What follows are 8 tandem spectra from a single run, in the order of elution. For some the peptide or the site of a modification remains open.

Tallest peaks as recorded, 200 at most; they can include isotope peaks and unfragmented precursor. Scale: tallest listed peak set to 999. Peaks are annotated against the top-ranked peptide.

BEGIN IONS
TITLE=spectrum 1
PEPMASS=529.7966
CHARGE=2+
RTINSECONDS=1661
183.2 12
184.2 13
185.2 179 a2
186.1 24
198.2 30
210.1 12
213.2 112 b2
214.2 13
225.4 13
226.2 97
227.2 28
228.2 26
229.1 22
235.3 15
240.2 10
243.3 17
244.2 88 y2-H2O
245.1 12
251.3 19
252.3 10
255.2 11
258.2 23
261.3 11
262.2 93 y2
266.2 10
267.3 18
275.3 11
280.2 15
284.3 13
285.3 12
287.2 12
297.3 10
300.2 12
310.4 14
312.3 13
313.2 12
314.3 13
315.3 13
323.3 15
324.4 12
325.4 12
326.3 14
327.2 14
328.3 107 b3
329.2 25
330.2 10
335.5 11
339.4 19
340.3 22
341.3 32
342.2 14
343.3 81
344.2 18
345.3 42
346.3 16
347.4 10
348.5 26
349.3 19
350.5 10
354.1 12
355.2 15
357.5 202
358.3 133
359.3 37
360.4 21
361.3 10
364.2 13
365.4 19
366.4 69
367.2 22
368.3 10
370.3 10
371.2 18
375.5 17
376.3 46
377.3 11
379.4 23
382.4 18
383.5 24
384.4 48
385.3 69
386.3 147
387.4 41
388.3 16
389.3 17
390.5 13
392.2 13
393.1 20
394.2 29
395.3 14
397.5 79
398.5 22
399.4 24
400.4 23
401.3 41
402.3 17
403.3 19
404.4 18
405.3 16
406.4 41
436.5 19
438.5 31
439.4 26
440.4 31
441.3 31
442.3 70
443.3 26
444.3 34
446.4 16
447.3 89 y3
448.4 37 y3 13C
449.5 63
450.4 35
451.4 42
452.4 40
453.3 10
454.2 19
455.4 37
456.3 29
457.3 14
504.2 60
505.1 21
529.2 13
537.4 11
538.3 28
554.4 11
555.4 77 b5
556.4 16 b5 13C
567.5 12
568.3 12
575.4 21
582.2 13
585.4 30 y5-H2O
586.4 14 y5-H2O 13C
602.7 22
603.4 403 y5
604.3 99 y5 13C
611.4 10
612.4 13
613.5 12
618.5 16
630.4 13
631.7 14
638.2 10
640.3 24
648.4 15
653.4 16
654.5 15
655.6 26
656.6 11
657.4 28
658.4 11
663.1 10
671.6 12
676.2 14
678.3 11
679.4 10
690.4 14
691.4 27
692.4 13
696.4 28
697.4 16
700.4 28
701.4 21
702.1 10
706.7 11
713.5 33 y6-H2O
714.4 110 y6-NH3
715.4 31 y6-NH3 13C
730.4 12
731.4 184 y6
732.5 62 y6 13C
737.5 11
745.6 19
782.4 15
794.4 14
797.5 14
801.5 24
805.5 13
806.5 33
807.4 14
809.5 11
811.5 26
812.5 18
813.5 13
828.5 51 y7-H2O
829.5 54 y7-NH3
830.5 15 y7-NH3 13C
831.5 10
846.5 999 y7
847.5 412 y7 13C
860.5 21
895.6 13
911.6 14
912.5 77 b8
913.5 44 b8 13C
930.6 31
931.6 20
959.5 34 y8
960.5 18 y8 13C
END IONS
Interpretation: VIDQVGK[+57.0215]DK
Certainty: 75%

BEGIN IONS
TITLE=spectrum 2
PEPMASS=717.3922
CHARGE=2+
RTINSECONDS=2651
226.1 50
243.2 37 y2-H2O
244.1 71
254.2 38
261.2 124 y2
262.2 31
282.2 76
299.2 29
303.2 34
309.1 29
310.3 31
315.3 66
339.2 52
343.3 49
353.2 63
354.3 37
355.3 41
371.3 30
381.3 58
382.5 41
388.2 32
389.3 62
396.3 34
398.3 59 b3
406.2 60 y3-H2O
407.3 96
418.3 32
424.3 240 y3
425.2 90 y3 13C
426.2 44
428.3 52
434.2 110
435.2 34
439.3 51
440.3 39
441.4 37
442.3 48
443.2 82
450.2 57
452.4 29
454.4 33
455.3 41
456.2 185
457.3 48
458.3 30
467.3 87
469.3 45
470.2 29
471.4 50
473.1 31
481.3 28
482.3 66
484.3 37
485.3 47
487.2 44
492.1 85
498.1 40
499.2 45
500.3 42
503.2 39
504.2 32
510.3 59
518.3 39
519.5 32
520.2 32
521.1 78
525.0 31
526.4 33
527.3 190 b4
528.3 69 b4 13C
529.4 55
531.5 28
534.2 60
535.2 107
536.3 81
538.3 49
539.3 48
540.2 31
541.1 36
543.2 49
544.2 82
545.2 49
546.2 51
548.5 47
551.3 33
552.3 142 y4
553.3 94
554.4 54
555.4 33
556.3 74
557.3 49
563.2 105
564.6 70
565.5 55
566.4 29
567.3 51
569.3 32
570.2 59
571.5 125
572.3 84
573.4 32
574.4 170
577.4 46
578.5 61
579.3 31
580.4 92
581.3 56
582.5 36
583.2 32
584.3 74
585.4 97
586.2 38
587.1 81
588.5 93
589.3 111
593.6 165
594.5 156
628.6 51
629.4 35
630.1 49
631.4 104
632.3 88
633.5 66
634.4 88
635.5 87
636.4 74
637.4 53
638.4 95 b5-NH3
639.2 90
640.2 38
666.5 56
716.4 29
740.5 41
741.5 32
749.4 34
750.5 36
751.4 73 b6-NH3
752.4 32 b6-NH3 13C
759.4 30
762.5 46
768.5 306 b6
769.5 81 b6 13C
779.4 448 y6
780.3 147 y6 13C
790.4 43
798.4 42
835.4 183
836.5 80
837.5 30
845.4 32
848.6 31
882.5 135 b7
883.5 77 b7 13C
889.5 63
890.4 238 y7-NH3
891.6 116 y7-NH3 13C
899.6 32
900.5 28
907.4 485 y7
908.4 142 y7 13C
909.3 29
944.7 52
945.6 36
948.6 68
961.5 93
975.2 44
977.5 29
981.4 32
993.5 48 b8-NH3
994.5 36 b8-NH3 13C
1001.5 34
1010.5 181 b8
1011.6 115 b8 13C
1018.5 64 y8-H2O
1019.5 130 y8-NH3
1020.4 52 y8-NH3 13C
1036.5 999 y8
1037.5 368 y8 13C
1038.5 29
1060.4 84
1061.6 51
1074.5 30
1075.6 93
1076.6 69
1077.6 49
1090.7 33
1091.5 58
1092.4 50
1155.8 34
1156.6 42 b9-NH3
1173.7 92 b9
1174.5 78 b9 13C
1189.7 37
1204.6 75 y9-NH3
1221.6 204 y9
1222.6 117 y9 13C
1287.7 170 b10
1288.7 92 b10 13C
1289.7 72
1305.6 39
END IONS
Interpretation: VLK[+57.0215]EQINQYNK
Certainty: 75%

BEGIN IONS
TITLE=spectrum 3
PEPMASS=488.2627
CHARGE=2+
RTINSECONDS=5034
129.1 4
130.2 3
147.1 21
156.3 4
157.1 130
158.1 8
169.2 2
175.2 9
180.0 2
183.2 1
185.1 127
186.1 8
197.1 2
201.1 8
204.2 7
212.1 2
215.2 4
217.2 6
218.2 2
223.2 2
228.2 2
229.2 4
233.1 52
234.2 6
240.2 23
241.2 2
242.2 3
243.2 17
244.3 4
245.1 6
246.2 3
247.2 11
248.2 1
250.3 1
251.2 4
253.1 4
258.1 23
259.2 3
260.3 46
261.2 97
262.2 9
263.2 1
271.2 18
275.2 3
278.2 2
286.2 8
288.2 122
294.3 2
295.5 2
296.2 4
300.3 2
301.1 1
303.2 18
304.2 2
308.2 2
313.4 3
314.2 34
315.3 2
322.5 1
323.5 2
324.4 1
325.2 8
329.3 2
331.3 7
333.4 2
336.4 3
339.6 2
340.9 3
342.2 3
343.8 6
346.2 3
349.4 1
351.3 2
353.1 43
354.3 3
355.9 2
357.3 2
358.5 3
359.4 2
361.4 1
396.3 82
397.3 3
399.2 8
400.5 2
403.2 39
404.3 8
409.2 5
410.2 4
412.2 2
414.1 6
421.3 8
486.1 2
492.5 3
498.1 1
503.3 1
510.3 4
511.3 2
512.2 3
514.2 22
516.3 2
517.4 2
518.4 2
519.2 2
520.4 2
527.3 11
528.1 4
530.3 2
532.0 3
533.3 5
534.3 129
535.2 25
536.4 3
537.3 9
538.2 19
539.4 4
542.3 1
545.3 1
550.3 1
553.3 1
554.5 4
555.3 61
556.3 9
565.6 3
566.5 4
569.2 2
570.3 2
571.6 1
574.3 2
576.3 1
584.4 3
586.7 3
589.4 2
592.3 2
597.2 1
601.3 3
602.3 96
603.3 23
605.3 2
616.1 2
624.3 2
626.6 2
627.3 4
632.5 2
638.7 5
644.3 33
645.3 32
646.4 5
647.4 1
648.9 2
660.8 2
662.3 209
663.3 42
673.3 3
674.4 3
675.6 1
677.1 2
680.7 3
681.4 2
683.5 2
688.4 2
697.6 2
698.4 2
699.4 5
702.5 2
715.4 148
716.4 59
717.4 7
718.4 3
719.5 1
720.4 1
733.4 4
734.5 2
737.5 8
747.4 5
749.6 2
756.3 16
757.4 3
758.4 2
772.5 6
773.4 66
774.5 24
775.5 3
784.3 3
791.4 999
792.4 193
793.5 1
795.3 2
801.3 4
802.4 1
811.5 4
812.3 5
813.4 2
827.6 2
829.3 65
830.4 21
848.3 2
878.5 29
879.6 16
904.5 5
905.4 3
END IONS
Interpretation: no reliable match

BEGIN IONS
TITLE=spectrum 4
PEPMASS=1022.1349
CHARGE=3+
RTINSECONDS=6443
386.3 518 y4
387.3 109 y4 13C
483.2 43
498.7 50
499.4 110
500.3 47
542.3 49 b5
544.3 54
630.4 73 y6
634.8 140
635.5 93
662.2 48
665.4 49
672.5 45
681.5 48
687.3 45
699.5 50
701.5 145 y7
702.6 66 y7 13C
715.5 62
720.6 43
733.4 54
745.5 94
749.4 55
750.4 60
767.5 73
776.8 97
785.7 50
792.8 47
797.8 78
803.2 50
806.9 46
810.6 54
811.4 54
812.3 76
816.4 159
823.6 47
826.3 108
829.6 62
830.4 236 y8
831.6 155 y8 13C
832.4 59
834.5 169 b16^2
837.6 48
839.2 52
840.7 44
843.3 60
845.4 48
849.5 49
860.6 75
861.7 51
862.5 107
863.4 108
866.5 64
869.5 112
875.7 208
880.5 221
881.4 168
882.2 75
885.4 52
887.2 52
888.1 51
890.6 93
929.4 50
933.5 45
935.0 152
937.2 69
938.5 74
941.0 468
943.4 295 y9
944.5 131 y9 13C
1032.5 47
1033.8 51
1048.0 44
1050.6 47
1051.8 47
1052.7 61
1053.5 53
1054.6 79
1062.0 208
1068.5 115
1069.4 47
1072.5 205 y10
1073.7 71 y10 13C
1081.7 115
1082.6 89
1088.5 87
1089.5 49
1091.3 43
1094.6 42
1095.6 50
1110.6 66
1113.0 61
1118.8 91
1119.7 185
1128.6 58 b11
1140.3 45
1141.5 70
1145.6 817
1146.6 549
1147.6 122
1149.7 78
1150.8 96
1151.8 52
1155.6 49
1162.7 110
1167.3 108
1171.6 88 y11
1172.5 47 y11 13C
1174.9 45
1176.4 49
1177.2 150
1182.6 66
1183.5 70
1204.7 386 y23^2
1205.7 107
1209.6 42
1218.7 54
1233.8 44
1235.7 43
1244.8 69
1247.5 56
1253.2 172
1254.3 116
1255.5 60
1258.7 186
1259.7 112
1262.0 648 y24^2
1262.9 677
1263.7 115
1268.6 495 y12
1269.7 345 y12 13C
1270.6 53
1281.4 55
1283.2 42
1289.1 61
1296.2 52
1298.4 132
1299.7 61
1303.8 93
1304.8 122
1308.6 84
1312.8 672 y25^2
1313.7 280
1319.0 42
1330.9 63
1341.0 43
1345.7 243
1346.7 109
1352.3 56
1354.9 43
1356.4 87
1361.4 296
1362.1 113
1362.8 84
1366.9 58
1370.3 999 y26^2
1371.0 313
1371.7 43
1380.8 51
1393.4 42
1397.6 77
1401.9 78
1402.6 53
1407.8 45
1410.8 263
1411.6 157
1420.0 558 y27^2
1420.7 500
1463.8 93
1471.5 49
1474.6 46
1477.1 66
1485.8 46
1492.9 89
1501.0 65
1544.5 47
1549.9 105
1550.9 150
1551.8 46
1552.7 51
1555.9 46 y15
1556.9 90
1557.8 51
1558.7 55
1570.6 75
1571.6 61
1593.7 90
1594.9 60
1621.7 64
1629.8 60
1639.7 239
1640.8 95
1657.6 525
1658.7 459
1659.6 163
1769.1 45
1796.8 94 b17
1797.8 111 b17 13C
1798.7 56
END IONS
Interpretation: LLVDTN[+0.9840]GNNGEDHEGTEPVEIEAEDAAPK
Certainty: 45%
Other candidates: LLVDTNGNN[+0.9840]GEDHEGTEPVEIEAEDAAPK [45%]
Same sequence; the site is what is uncertain.

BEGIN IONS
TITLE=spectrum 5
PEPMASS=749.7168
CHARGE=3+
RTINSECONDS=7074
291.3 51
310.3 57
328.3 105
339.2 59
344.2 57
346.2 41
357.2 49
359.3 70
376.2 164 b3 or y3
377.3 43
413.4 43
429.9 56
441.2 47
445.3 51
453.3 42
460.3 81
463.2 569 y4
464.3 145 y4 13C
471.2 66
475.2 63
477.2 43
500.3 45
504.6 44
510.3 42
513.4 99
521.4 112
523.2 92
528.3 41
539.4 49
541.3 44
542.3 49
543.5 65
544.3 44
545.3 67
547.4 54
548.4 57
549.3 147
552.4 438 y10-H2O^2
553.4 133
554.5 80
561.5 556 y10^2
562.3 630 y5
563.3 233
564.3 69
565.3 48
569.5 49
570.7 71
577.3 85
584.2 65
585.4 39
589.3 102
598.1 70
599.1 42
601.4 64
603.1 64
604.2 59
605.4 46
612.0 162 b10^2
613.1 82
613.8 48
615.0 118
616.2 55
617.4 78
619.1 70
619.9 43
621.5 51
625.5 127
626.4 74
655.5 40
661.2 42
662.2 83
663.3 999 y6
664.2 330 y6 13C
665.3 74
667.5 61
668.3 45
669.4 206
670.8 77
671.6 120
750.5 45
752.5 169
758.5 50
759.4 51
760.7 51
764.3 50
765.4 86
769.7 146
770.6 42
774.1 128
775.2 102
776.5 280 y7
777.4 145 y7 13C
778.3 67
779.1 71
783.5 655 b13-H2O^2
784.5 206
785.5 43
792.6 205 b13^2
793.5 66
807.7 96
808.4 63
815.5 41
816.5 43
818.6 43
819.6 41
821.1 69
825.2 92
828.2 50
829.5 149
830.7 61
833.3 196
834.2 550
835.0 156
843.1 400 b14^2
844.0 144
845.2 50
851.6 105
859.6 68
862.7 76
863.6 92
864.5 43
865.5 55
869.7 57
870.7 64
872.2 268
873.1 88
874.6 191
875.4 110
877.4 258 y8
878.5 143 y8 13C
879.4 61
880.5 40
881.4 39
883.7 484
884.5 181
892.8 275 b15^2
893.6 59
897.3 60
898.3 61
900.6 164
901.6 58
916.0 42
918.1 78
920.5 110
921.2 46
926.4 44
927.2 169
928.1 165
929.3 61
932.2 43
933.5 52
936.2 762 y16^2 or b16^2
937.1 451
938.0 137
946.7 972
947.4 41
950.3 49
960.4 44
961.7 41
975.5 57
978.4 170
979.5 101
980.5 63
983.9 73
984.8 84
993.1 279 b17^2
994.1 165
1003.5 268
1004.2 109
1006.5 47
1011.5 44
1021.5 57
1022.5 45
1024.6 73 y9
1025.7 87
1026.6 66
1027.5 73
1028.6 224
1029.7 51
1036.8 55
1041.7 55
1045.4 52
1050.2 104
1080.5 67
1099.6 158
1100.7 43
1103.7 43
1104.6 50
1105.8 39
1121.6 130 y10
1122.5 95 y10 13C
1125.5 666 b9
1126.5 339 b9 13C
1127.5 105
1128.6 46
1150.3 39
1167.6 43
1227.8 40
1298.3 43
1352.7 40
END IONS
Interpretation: VYLNHSTYFPFTITVSNSR at M+1
Certainty: 98%
Formula: C104H152N26O30 | Bonds covered: 8 of 18

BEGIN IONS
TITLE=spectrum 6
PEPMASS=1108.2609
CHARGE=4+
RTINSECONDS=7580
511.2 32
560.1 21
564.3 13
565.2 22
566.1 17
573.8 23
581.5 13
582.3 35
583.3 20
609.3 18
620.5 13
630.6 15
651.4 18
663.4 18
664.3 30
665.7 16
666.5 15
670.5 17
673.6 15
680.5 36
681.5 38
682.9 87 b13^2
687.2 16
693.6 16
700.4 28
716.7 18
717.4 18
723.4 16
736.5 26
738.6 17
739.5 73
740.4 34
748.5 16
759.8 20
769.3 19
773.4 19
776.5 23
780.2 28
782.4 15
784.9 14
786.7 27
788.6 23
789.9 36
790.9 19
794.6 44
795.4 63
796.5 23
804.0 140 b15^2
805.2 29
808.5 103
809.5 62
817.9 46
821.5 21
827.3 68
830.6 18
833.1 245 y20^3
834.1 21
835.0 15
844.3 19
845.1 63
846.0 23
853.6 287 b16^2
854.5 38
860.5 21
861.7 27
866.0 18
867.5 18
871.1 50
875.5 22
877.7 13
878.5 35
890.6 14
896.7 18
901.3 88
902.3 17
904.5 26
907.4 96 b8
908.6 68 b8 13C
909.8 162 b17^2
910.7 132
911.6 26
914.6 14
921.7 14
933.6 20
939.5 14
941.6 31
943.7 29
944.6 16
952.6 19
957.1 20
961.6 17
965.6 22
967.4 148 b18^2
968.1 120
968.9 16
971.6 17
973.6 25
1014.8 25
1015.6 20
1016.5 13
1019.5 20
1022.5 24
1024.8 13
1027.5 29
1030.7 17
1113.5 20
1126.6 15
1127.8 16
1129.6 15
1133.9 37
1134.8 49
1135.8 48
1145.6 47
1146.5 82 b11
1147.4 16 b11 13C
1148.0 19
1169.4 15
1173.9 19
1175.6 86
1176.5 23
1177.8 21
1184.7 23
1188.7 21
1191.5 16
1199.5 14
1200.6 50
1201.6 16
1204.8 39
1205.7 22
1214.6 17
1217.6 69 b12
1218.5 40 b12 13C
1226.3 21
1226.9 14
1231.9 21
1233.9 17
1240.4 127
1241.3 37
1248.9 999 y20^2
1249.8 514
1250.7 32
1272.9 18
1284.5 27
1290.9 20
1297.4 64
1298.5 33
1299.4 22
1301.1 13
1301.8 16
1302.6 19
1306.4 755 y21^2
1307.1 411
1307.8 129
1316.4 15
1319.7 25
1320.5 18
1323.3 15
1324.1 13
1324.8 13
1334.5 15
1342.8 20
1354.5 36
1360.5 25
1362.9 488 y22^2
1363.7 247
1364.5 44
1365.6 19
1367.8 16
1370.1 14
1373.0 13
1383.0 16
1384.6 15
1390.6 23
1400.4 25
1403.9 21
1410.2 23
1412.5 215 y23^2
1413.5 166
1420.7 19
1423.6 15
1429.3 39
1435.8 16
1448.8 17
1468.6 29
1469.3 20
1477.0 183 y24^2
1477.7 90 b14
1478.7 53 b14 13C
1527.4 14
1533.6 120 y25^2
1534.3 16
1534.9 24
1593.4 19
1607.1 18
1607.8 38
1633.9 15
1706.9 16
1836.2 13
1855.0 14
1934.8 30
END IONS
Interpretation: MANDFRGDPAAAM[+15.9949]LEVLDPEQNNNFQDHYLELEYDLSK at M+1
Certainty: 20%
Other candidates: MANDFRGDPAAAM[+15.9949]LEVLDPEQNN[+0.9840]NFQDHYLELEYDLSK [20%]; MANDFRGDPAAAM[+15.9949]LEVLDPEQNNN[+0.9840]FQDHYLELEYDLSK [15%]; MANDFRGDPAAAM[+15.9949]LEVLDPEQNNNFQ[+0.9840]DHYLELEYDLSK [15%]

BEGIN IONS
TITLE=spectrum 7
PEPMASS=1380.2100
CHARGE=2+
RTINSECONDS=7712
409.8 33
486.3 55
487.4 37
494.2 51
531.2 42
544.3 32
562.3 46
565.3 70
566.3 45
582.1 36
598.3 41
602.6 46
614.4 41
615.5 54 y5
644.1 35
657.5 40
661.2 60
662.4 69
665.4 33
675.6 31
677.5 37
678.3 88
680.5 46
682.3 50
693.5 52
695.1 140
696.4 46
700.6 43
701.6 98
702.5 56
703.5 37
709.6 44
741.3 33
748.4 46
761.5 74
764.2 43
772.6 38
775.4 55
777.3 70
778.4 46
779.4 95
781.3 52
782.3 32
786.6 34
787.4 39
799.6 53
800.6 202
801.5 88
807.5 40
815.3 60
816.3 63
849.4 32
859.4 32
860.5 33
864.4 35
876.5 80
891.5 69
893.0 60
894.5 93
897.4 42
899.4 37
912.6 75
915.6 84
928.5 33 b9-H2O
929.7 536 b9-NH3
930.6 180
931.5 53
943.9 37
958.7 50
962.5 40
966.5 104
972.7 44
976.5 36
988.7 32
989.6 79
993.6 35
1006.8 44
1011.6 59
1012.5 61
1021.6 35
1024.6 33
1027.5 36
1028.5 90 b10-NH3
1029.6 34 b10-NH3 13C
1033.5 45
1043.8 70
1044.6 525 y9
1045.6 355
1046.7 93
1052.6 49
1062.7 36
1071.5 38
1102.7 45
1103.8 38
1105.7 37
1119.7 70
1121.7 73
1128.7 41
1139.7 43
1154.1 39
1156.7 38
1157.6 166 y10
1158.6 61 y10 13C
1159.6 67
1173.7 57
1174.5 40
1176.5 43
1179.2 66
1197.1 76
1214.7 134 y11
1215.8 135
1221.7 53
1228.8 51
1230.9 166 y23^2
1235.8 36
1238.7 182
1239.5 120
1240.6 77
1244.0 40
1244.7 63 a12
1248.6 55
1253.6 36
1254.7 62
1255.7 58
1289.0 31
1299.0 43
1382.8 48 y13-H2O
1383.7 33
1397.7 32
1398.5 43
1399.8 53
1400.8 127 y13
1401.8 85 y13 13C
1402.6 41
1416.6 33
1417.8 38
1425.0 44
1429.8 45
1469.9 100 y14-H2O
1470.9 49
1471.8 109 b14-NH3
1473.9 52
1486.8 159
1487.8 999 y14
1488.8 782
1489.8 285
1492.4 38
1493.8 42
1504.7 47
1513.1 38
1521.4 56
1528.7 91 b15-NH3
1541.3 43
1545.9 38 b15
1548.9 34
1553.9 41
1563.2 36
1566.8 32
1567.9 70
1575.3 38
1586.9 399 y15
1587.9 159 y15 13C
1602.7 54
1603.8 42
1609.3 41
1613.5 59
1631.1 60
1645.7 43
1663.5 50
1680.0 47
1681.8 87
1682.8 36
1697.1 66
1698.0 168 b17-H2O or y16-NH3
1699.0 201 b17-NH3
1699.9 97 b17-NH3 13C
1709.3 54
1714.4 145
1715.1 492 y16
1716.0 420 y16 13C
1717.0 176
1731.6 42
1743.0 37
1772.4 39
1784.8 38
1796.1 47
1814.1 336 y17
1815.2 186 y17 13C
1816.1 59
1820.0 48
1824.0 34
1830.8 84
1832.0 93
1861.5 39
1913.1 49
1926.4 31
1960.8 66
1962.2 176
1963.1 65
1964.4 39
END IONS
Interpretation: NNANNAISFVQVSEGGLNEVSN[+0.9840]ILVR
Certainty: 55%
Other candidates: NNANNAISFVQVSEGGLN[+0.9840]EVSNILVR [40%]
Same sequence; the site is what is uncertain.

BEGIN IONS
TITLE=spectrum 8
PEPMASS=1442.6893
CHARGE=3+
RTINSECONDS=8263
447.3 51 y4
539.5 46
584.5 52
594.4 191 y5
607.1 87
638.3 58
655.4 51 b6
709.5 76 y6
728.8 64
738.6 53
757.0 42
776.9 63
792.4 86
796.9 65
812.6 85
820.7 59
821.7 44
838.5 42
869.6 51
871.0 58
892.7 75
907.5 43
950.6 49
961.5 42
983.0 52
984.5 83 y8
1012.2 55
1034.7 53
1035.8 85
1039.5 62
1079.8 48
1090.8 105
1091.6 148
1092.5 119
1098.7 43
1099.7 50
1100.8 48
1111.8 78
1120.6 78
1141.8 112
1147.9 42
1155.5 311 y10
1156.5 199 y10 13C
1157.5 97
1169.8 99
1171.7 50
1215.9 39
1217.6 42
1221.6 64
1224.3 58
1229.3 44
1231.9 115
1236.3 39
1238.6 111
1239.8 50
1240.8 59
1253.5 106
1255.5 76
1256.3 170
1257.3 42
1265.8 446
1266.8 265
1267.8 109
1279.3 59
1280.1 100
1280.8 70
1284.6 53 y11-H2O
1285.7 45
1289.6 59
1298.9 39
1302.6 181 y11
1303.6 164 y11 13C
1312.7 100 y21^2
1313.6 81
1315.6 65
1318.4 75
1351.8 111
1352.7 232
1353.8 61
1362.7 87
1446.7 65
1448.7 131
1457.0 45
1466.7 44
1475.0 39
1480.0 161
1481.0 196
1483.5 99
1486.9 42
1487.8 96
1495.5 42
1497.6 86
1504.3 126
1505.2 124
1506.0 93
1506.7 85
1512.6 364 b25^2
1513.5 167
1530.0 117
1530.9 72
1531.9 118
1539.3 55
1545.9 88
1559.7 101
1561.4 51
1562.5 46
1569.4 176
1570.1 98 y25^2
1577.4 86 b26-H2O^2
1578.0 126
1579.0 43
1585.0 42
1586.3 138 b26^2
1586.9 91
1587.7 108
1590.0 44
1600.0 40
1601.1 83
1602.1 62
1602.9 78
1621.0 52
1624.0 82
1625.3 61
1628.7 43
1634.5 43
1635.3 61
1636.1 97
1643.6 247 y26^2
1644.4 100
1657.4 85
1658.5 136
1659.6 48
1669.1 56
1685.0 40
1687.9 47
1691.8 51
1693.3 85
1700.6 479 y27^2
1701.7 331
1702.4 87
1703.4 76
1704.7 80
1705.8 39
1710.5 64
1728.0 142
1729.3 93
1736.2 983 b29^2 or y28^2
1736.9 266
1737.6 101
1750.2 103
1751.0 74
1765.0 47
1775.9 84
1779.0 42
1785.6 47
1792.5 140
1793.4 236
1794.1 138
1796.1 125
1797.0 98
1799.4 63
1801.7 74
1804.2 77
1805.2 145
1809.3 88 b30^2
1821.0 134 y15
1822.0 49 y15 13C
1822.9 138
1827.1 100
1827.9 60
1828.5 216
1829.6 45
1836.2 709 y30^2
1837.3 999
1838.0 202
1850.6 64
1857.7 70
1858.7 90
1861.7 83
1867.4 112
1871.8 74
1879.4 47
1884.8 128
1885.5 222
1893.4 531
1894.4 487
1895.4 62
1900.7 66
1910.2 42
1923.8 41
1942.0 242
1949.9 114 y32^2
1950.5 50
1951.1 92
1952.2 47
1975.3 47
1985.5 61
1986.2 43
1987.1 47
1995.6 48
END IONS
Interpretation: VNNTLISLADFQQEEN[+0.9840]RIQQYYQNLFGNQM[+15.9949]DFGSQR
Certainty: 35%
Other candidates: VNNTLISLADFQ[+0.9840]QEENRIQQYYQNLFGNQM[+15.9949]DFGSQR [20%]; VNNTLISLADFQQEENRIQ[+0.9840]QYYQNLFGNQM[+15.9949]DFGSQR [10%]; VNNTLISLADFQQEENRIQQ[+0.9840]YYQNLFGNQM[+15.9949]DFGSQR [10%]
Same sequence; the site is what is uncertain.

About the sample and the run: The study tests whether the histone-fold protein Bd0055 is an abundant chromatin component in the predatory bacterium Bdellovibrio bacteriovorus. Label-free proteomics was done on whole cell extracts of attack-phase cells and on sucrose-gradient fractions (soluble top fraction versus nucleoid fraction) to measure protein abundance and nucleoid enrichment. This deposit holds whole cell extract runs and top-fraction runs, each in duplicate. Sample details: organism: Bdellovibrio bacteriovorus; material: cells; extract: sucrose gradient top fraction (soluble cytosolic proteins); method: LTQ Orbitrap Velos, CID, 120 min stepped gradient. The proteins underwent trypsin digestion. Fragmentation technique: CID. Fragment m/z values are accurate only to about 0.5.